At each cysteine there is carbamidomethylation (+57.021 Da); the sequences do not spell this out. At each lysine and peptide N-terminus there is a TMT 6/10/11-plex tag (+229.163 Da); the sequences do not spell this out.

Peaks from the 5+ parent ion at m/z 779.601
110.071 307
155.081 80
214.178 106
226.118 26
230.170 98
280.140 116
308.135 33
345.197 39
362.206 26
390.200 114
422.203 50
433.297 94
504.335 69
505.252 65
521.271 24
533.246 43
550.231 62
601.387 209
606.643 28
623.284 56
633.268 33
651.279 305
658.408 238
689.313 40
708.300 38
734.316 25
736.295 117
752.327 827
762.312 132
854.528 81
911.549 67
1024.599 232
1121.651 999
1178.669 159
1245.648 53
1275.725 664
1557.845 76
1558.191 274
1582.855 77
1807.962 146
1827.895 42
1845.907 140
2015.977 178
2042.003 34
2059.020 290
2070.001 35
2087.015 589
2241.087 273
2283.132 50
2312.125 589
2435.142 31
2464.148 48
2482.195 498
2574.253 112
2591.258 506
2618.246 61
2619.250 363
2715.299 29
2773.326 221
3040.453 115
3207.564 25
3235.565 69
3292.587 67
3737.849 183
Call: DGSP[+15.9949]GGKGDRGENGSP[+15.9949]GAPGAP[+15.9949]GHPGPP[+15.9949]GPVGPAGK (confidence 0.40)
What each peak is: 110.07 is Imm-H, 155.08 is int(PG), 226.12 is int(GAP), 230.17 is intact tag, 308.14 is int(P[+15.9949]GH), 345.20 is b1, 422.20 is int(PGPP[+15.9949]G), 433.30 is y2, 504.34 is y3, 521.27 is int(PP[+15.9949]GPVG), 533.25 is int(PGAP[+15.9949]GH), 601.39 is y4, 658.41 is y5, 854.53 is y7, 911.55 is y8, 1024.60 is y9, 1121.65 is y10, 1178.67 is y11, 1245.65 is b9, 1275.73 is y12, 1582.86 is y15, 1807.96 is y18, 1827.90 is b15-18, 1845.91 is b15, 2015.98 is b17, 2059.02 is a18, 2070.00 is b18-17, 2087.02 is b18, 2241.09 is b20, 2312.13 is b21, 2482.20 is b23, 2591.26 is a24, 2619.25 is b24, 2773.33 is b26, 3040.45 is b29

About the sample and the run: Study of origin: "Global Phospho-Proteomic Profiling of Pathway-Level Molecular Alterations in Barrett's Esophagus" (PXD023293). Sample from Homo sapiens. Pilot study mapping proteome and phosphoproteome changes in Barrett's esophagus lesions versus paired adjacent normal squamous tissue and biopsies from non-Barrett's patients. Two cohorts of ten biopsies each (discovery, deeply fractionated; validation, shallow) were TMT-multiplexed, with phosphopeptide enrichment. The sample: material: esophageal biopsy; multiplexed: Barrett's esophagus, paired adjacent normal and non-Barrett's control biopsies. The protein sample was treated with trypsin for digestion. Spectra from Q Exactive HF-X. Fragment peaks have been charge-reduced to 1+ wherever their charge could be determined.